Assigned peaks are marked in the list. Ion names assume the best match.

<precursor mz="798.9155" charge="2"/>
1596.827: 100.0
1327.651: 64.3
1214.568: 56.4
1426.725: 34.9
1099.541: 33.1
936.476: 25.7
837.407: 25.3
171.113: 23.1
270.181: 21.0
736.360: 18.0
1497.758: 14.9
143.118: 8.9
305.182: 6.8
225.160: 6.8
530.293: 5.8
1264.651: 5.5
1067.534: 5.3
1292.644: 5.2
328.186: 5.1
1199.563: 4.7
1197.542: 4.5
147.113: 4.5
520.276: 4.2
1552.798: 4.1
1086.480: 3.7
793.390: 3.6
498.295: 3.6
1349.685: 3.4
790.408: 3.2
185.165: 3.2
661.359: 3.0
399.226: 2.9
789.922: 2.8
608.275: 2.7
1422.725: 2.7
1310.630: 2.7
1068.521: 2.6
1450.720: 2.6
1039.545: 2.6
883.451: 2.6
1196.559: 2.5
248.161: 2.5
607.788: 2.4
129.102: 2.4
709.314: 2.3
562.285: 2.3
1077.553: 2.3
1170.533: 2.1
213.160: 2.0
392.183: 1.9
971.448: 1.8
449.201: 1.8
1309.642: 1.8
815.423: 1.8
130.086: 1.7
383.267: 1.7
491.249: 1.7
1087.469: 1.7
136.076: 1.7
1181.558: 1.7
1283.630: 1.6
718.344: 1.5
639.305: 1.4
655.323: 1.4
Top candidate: unidentified
Precursor neutral mass: 1595.816 Da

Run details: Species listed for the study: Spodoptera frugiperda and Trichoplusia ni. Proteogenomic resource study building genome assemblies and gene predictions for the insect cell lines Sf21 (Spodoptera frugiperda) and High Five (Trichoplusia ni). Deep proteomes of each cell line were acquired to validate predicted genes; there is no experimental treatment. The sample: strain: High Five; material: cells; extract: tryptic peptides, high pH reversed-phase prefractionated; method: MaxQuant Andromeda peak list, HCD FTMS. The digest was prepared with trypsin. The software merged each recognised isotope cluster into one peak at charge 1.